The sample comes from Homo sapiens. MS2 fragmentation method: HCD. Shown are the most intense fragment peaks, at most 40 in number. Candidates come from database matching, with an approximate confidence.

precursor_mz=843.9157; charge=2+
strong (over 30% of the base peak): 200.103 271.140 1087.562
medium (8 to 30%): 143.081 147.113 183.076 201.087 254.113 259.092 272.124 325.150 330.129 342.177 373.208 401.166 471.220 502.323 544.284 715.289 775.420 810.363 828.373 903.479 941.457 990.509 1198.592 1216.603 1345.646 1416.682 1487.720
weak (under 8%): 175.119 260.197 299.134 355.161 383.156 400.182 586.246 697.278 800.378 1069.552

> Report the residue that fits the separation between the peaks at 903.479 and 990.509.
It works out to 87.030, which fits serine (S) (residue mass 87.032).

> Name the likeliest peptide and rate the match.
AQAAEEPSGAGSEELIK [0.99]

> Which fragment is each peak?
internal-AA at 143.081; y1 at 147.113; b2-NH3 at 183.076; b2 at 200.103; internal-AE at 201.087; b3-NH3 at 254.113; internal-EE at 259.092; y2 at 260.197; b3 at 271.140; internal-AAE at 272.124; b4-NH3 at 325.150; internal-AEE at 330.129; b4 at 342.177; internal-QAAE at 400.182; internal-AAEE at 401.166; b5 at 471.220; y4 at 502.323; y11 2+ at 544.284; y7 at 775.420; y9 at 903.479; y10 at 990.509; y11-H2O at 1069.552; y11 at 1087.562; y12-H2O at 1198.592; y12 at 1216.603; y13 at 1345.646; y14 at 1416.682; y15 at 1487.720

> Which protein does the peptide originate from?
Caveolae-associated protein 1 (CAVIN1, Q6NZI2), residues 29 to 45.

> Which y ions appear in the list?
y1, y2, y4, y7, y9, y10, y11, y12, y13, y14 and y15.

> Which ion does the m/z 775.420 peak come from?
The ion observed at m/z 775.420 is y7. It represents the last 7 residues (GSEELIK), charge 1+.

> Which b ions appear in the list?
b2, b3, b4 and b5.